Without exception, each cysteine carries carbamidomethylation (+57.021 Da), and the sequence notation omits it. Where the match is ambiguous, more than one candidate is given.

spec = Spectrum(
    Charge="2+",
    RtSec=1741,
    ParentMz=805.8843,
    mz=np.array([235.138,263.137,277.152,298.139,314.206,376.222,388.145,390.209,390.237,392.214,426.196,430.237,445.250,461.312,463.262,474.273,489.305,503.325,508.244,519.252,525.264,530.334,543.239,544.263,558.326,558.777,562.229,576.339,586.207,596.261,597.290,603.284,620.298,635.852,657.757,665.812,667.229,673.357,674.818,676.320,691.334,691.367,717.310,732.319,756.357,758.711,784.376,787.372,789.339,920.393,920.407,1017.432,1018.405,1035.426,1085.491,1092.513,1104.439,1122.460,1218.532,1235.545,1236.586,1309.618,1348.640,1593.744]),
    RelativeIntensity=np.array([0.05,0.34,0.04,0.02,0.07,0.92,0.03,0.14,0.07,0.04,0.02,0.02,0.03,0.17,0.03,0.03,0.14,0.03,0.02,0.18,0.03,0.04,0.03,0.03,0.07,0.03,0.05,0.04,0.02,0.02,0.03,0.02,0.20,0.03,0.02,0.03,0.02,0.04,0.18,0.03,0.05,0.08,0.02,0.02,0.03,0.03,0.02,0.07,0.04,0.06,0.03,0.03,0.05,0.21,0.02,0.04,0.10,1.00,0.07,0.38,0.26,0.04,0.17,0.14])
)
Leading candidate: VYLISDDNATESQR - 99%
Elemental formula: C67H107N19O27 | Calculated monoisotopic mass: 1609.7584 Da | Mass error: -2.7 ppm | Bonds covered: 10 of 13 | Protein's organism: Caulobacter vibrioides
Labelled peaks: 263.137 = b2; 277.152 = internal YL; 314.206 = internal LIS; 376.222 = b3; 390.209 = y3; 390.237 = internal YLI; 461.312 = a4; 489.305 = b4; 519.252 = y4; 558.326 = b5-18; 576.339 = b5; 620.298 = y5; 665.812 = y12-18^2; 673.357 = b6-18; 674.818 = y12^2; 691.334 = y6; 691.367 = b6; 756.357 = y13^2; 787.372 = y7-18; 920.407 = y8; 1017.432 = y9-18; 1018.405 = y9-17; 1035.426 = y9; 1092.513 = b10; 1104.439 = y10-18; 1122.460 = y10; 1218.532 = y11-17; 1235.545 = y11; 1348.640 = y12

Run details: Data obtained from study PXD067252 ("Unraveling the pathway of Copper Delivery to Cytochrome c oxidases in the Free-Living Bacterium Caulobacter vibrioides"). The sample material stems from Caulobacter vibrioides NA1000. The sample: strain: NA1000; material: whole cells. The proteins had been digested by trypsin. The peptides were measured on timsTOF Pro.